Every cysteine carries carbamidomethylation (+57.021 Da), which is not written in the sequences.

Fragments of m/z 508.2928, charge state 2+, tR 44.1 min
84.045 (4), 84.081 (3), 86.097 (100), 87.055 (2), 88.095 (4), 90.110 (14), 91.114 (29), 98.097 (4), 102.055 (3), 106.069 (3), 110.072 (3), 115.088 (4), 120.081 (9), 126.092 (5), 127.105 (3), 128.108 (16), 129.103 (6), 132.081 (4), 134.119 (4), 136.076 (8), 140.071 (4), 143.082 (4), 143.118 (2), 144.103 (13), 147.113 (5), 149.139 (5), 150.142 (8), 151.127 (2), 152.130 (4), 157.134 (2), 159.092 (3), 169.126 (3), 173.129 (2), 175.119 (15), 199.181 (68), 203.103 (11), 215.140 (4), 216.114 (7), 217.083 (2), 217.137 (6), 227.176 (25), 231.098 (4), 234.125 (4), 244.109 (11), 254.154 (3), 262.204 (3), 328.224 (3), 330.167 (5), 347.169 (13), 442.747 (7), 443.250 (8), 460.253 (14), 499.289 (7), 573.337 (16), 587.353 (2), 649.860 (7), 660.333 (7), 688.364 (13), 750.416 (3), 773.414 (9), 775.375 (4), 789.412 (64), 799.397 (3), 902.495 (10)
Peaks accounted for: 175.119 is y1+, 347.169 is y3+, 460.253 is y4+, 573.337 is y5+, 688.364 is y6+, 789.412 is y7+, 902.495 is y8+, 227.176 is b2+, 328.224 is b3+, 443.250 is b4+, 442.747 is y8-H2O++, 199.181 is a2+, 499.289 is precursor-H2O++, 215.140 is internal LT, 217.083 is internal TD, 330.167 is internal LTD, 86.097 is imm(L/I)
Ranked matches: {"LLTDLIGDR": "50%", "ILTDLIGDR": "50%"}

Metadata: Sample details: organism: mouse cecal microbiota; treatment: 100% U-13C glucose labelling; medium: deoxygenated M9 medium with 0.3 g/L sodium thioglycolate; setting: anaerobic incubation. The protease here was trypsin. Spectra were acquired by HCD fragmentation; the instrument was Orbitrap Fusion Lumos.